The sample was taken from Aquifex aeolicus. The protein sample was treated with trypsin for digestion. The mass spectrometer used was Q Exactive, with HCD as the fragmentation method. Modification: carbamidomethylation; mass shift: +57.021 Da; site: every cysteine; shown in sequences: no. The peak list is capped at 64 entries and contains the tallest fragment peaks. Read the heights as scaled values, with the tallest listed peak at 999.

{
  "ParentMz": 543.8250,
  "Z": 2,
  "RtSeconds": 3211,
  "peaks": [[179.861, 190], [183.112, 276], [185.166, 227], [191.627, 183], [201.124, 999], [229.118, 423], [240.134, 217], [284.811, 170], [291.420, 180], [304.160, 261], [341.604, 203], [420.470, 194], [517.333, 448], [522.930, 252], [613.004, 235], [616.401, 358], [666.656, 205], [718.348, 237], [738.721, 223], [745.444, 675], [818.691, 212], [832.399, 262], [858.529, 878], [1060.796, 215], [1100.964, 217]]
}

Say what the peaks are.
517.333 [y4]; 616.401 [y5]; 745.444 [y6]; 858.529 [y7]; 229.118 [b2]; 201.124 [a2]

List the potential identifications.
EVIEVLKEK 0.99

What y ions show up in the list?
y4, y5, y6 and y7.

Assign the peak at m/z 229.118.
The ion observed at m/z 229.118 is b2. It represents the first 2 residues (EV), charge 1+.

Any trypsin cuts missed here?
1, on the C-terminal side of K7.